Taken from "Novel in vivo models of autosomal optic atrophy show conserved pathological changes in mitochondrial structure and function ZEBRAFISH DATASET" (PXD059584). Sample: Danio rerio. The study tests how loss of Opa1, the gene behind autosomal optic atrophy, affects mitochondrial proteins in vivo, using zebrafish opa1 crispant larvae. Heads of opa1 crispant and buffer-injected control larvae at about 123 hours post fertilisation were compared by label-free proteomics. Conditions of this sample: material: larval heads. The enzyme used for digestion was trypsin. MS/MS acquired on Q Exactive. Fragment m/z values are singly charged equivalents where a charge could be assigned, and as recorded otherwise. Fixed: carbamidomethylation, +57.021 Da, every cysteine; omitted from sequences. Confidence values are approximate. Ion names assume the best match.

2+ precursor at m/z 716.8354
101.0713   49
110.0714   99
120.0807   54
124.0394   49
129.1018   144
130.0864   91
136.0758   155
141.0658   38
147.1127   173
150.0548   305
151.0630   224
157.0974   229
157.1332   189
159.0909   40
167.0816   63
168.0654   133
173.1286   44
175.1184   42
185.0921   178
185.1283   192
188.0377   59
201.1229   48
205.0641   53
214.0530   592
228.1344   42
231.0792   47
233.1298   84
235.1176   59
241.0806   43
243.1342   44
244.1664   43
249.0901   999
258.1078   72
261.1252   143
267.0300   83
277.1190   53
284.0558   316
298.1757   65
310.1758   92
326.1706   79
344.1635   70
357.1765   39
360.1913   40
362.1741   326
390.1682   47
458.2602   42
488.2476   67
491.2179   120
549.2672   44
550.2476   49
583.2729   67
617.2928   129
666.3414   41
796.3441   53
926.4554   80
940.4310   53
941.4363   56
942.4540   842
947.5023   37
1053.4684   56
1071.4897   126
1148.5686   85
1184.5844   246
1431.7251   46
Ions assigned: [(249.09, "b2"), (942.45, "y7"), (362.17, "b3"), (1184.58, "y9"), (185.09, "b2-CH4SO"), (147.11, "y1"), (136.08, "immonium Y"), (129.10, "y1-H2O"), (261.13, "int(M[+15.9949]L)"), (1071.49, "y8"), (491.22, "b4"), (310.18, "y2"), (130.09, "y1-NH3"), (233.13, "int(M[+15.9949]L-CO)"), (258.11, "int(QE)"), (344.16, "b3-H2O"), (298.18, "b3-CH4SO"), (277.12, "int(P[+15.9949]Y)"), (550.25, "y4-NH3"), (101.07, "immonium Q"), (390.17, "int(M[+15.9949]LE)"), (231.08, "b2-H2O"), (549.27, "y4-H2O"), (243.13, "int(LE)"), (228.13, "int(VQ)"), (666.34, "y5"), (357.18, "int(VQE)")]
Putative peptide: TM[+15.9949]LEP[+15.9949]YVQEYK
P(correct): 0.75
Other contenders: anything else, probability 0.25